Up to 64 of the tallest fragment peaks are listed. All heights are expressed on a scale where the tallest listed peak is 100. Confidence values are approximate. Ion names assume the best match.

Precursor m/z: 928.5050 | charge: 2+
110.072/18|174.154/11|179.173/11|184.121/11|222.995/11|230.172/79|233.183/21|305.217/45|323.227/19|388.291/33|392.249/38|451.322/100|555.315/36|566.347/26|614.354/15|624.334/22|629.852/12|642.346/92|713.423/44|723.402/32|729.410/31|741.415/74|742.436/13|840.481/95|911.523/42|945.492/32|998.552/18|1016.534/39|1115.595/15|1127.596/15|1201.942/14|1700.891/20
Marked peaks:
y1	451.322
y2	566.347
y3	729.410
y5	945.492
y6	1016.534
y7	1115.595
b1	392.249
b2	555.315
b3	642.346
b4	741.415
b5	840.481
b6	911.523
b7	998.552
b8	1127.596
b3-H2O	624.334
b4-H2O	723.402
a3	614.354
a4	713.423
intact tag	305.217
Best candidate: [+304.2071]-SYSVVASEYDK[+304.2071]
Confidence in the match: high
Mods: a TMTpro tag on the N-terminus and a TMTpro tag on K11
Elemental formula: C71[13C]14H132N14[15N]4O27
Monoisotopic mass: 1854.9860 Da
Intensity explained: 75%
Bonds covered: 10 of 10
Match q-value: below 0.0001
Protein match: E3 ubiquitin-protein ligase MYCBP2 (Mycbp2, Q7TPH6)
Residues the ladder does not order: none

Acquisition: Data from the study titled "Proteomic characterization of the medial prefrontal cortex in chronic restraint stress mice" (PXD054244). Organism(s): Mus musculus. Conditions of this sample: material: medial prefrontal cortex. Protein cleavage by trypsin. Mass spectrometer: Orbitrap Fusion Lumos.